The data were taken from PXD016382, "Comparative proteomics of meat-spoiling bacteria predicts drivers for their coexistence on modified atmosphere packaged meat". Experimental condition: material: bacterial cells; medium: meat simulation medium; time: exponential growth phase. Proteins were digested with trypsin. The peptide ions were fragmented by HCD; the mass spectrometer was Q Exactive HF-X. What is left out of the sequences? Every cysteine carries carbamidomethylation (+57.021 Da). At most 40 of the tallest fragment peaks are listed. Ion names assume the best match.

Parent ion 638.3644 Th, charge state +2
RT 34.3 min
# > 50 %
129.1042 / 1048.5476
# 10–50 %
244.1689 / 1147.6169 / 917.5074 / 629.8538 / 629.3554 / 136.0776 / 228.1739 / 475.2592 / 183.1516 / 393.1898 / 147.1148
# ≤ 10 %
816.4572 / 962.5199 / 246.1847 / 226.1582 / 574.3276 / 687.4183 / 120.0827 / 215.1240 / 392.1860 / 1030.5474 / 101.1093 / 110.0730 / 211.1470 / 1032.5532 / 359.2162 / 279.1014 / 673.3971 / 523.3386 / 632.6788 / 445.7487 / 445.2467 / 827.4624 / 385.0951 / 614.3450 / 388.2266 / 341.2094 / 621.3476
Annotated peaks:
mz,ion
147.11,y_1
244.17,y_2
388.23,y_4
475.26,y_5
574.33,y_6
687.42,y_7
816.46,y_8
917.51,y_9
1048.55,y_10
1147.62,y_11
228.17,b_2
359.22,b_3
1032.55,b_10
129.10,y_1-H2O
226.16,y_2-H2O
1030.55,y_10-H2O
211.15,b_2-NH3
341.21,b_3-H2O
101.11,a_1
629.36,precursor-H2O 2+
629.85,precursor-NH3 2+
Peptide matches:
1. KVMTELVSGSPK	firm, 99%
Calculated monoisotopic mass: 1274.6904 Da; Mass error: +18.7 ppm; Cleavages seen: 10 of 11; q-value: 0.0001; Species: Carnobacterium maltaromaticum; Observed mass: 1274.714 Da; Residues the ladder does not order: G9-S10